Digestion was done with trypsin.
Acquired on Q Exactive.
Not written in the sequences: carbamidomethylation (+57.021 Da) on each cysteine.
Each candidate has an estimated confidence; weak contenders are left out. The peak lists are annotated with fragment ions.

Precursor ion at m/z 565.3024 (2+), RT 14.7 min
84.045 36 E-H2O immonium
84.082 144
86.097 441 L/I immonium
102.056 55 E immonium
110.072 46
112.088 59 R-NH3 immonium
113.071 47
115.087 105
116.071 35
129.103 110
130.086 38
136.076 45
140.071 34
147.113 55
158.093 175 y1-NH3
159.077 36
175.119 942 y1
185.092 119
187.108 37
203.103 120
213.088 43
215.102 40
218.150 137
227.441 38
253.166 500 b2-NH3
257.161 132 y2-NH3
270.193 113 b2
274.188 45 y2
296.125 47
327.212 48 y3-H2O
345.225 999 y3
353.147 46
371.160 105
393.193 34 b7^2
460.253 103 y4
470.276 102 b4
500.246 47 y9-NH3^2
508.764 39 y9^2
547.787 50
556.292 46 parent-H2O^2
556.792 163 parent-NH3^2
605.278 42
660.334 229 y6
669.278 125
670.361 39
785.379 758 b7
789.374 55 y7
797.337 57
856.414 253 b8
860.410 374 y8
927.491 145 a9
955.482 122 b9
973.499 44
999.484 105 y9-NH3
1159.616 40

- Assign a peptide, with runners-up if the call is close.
  IRAEAEDAVR
Assignment confidence: 99%

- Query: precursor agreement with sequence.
  Taking 565.3016 as the calculated m/z, the error equals +1.3 ppm.

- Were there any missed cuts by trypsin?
  The chain stayed uncut after R2, which makes 1.